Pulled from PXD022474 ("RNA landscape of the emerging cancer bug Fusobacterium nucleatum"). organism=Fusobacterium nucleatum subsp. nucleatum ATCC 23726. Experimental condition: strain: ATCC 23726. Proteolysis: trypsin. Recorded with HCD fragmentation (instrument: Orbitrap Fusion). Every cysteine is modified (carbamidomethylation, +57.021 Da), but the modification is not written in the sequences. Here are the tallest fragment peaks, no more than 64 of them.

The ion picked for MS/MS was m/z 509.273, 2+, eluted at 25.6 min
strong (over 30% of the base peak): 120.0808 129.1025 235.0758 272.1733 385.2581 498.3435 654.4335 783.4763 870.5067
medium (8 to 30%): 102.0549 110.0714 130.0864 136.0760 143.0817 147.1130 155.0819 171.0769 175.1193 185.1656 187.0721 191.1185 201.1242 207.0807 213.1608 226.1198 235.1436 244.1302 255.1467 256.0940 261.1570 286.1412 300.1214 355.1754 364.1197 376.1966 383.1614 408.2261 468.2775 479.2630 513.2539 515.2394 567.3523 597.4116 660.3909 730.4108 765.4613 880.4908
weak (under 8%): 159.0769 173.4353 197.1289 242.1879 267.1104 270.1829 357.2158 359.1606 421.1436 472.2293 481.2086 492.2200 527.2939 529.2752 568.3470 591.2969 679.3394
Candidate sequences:
* M(ox)SEGVLIPR	secure
Elemental formula: C43H76N12O14S
Calculated monoisotopic mass: 1016.5325 Da
Source protein: Release factor glutamine methyltransferase (prmC, Q8R619)
Organism: Fusobacterium nucleatum
Measured neutral mass: 1016.531 Da
Order not fixed by the main ion series: none
Peaks accounted for:
- 102.0549: immonium E
- 159.0769: internal EG-CO
- 171.0769: b2-CH4SO
- 175.1193: y1
- 185.1656: internal VL-CO
- 187.0721: internal EG
- 207.0807: a2
- 213.1608: internal VL
- 235.0758: b2
- 255.1467: y2-NH3
- 270.1829: internal GVL
- 272.1733: y2
- 286.1412: internal EGV
- 300.1214: b3-CH4SO
- 364.1197: b3
- 385.2581: y3
- 421.1436: b4
- 498.3435: y4
- 597.4116: y5
- 654.4335: y6
- 765.4613: y7-H2O
- 783.4763: y7
- 870.5067: y8